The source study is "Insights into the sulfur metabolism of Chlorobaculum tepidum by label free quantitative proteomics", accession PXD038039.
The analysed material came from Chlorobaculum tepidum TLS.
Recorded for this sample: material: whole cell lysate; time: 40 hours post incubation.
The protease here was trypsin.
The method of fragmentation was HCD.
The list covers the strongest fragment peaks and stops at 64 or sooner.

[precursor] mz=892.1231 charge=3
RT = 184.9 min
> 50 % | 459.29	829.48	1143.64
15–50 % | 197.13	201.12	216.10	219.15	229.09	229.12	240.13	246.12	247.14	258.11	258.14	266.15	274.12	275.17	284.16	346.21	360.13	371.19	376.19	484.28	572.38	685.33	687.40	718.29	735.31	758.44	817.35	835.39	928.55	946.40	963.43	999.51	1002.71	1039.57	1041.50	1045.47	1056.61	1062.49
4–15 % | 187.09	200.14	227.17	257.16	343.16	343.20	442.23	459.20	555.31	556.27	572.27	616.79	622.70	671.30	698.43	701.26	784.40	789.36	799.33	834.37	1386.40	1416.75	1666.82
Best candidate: VFEMNNVEVPVSWSQVAADILAQK - 0.99
Mods: none
Molecular formula: C120H188N30O37S
Precursor mass error: +0.1 ppm
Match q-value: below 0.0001
Protein match: Vitamin B12-dependent ribonucleotide reductase (CT0578, Q8KEV4)
Organism: Chlorobaculum tepidum
Observed mass: 2673.347 Da
Explained peaks: 275.17: y2 +QK; 346.21: y3 +A; 459.29: y4 +L; 572.38: y5 +I; 687.40: y6 +D; 758.44: y7 +A; 829.48: y8 +A; 928.55: y9 +V; 1056.61: y10 +Q; 1143.64: y11 +S; 1416.75: y13 +SW; 247.14: b2 +VF; 376.19: b3 +E; 735.31: b6 +MNN; 834.37: b7 +V; 963.43: b8 +E; 1062.49: b9 +V; 257.16: y2-H2O; 258.14: y2-NH3; 718.29: b6-NH3; 817.35: b7-NH3; 946.40: b8-NH3; 1045.47: b9-NH3; 219.15: a2; 197.13: int(VP); 201.12: int(VE-CO); 216.10: int(SQ); 227.17: int(IL); 229.09: int(NN); 229.12: int(VE); 246.12: int(SW-CO); 258.11: int(AAD); 266.15: int(PVS-H2O); 274.12: int(SW); 284.16: int(PVS); 343.16: int(NVE); 360.13: int(MNN); 371.19: int(AADI); 442.23: int(NVEV); 459.20: int(MNNV); 685.33: int(PVSWSQ)